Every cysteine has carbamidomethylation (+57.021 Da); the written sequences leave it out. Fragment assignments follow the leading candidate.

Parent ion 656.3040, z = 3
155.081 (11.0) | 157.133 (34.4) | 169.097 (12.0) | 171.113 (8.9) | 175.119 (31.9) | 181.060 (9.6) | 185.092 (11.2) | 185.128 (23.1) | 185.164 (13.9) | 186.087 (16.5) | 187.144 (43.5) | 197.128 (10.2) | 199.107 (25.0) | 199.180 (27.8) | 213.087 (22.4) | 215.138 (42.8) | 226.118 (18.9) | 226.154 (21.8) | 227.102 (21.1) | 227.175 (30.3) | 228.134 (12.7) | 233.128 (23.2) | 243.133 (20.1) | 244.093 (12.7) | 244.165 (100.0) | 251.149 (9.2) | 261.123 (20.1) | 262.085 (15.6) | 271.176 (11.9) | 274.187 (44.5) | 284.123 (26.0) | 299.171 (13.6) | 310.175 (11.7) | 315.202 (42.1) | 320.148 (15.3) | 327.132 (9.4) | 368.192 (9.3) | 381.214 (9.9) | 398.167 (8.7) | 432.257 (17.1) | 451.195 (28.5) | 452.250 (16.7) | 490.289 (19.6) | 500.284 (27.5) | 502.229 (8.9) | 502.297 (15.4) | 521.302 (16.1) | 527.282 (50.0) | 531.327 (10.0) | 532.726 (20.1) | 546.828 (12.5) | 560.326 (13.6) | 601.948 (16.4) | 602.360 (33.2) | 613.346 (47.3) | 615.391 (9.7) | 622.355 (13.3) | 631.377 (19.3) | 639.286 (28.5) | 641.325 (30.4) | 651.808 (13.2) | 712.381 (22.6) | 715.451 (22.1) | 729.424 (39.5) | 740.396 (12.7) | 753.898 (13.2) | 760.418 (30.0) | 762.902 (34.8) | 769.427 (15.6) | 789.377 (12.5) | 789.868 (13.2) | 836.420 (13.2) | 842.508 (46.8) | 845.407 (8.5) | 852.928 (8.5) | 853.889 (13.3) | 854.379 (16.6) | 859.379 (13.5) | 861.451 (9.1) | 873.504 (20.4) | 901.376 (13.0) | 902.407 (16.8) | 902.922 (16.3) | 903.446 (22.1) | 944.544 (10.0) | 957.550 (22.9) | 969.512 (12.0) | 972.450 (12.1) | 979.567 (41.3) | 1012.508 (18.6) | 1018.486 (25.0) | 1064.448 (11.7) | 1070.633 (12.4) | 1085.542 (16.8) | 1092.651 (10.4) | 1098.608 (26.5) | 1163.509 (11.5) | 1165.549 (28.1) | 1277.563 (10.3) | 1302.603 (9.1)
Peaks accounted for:
* 226.154 = y2-H2O
* 233.128 = a2
* 244.165 = y2
* 261.123 = b2
* 284.123 = int(PEG)
* 315.202 = y3
* 327.132 = int(NPD)
* 398.167 = int(NPDA)
* 502.229 = int(PEGFA)
* 527.282 = y5
* 532.726 = b9²⁺
* 601.948 = y16³⁺
* 639.286 = int(PEGFAH)
* 641.325 = y6
* 651.808 = y11²⁺
* 740.396 = y7
* 789.377 = y14²⁺
* 853.889 = y15²⁺
* 902.407 = y16²⁺
* 903.446 = y8
* 1018.486 = y9
* 1064.448 = b9
* 1165.549 = y10
* 1302.603 = y11
Proposed peptide: YPEGFAHFDYVNPDAPK, probability 99%
Modifications: none
Formula: C93H123N21O27
Theoretical neutral mass: 1965.8897 Da
Share of listed intensity explained: 28%
Bonds covered: 12 of 16
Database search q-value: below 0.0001
Source protein: Oligopeptide/dipeptide uptake family ABC transporter, periplasmic substrate-binding protein (yejA, Q5LMM6)
Protein positions: 68-84
Order taken from the database: G4-A6, P13-D14, P16-K17
Probably mixed in: TLGPALEAAVTAAK (2+, m/z 656.88): b2 215.138, y7 631.377, y8 760.418, y9 873.504, y10 944.544, y12 1098.608

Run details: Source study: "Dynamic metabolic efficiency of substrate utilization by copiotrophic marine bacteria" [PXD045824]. Species in the dataset: Alteromonas macleodii and Ruegeria pomeroyi DSS-3. Sample details: strain: DSS-3; material: cells; medium: acetate. Proteins were proteolysed with trypsin. The measurements were made on Orbitrap Fusion.